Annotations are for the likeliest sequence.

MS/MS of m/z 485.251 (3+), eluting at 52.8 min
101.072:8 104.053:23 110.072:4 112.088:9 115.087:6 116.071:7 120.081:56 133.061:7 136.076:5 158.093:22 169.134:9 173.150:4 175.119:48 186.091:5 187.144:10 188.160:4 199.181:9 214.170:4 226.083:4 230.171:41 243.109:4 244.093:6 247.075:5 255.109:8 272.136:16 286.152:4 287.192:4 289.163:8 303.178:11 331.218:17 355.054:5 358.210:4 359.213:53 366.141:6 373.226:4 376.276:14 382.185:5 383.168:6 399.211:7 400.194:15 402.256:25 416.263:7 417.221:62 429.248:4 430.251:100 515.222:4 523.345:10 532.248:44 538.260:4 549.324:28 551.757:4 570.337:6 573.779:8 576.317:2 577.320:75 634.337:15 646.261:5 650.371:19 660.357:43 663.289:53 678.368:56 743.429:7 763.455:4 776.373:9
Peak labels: 101.072 -> imm Q | 104.053 -> imm M | 112.088 -> imm R-NH3 | 120.081 -> imm F | 158.093 -> y1-NH3 | 175.119 -> y1 | 230.171 -> intact tag | 243.109 -> QN internal | 244.093 -> DQ internal | 247.075 -> MD internal | 272.136 -> y2-NH3 | 289.163 -> y2 | 331.218 -> a1 | 359.213 -> b1 | 399.211 -> y3-H2O | 400.194 -> y3-NH3 | 402.256 -> a2 | 417.221 -> y3 | 430.251 -> b2 | 515.222 -> y4-NH3 | 532.248 -> y4 | 549.324 -> a3 | 577.320 -> b3 | 646.261 -> y5-NH3 | 650.371 -> a4 | 660.357 -> b4-H2O | 663.289 -> y5 | 678.368 -> b4 | 776.373 -> y6
Interpretation: (tmt)-EAFTIMDQNR - 0.99
Modified residues: a TMT 6/10/11-plex tag on the N-terminus | Bonds covered: 9 of 9 | Residues the ladder does not order: none

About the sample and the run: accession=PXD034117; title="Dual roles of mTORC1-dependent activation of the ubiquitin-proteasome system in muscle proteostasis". Source organism: Mus musculus. Sample conditions: material: skeletal muscle. The enzyme used for digestion was trypsin. Which instrument? Q Exactive HF.